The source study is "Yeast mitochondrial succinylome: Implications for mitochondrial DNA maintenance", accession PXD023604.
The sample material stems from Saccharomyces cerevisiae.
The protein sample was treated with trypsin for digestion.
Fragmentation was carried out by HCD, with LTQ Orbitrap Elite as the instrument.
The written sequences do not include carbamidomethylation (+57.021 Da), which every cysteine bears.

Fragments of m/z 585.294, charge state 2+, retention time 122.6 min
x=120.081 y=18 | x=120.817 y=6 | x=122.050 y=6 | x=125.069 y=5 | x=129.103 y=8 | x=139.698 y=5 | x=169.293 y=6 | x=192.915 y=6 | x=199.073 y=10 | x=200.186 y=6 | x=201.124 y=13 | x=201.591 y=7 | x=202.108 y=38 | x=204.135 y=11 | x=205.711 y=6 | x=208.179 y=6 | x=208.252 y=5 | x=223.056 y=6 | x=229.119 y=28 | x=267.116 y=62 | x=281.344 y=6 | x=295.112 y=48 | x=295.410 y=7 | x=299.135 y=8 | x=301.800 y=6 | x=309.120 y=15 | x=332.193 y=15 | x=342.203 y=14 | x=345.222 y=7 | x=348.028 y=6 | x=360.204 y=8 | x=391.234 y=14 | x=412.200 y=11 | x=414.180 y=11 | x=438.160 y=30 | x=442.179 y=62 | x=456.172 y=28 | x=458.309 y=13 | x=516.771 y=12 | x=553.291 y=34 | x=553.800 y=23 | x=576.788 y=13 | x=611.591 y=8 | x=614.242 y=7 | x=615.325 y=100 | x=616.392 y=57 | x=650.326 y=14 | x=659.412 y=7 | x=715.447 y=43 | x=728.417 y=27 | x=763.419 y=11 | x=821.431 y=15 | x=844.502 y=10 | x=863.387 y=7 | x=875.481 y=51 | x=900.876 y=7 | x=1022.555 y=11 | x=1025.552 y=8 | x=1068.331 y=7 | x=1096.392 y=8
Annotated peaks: 204.135 [y2]; 332.193 [y3]; 615.325 [y5]; 728.417 [y6]; 875.481 [y7]; 1022.555 [y8]; 295.112 [b2]; 442.179 [b3]; 129.103 [y1-18]; 267.116 [a2]; 414.180 [a3]; 576.788 [precursor-17^2]; 412.200 [internal PWQ]; 120.081 [Imm-F]
Putative peptide: M[+15.9949]FFLPWQGK
Confidence in the match: 99%
PTMs: oxidation on M1
Matched intensity: 43%
Cleavages seen: 6 of 8
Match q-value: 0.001
Protein: Glycerol-3-phosphate dehydrogenase, mitochondrial (GUT2, P32191)
Position in protein: 359-367
Organism: Saccharomyces cerevisiae
Cleavage: one end was not made by the enzyme
Order taken from the database: P5-W6, G8-K9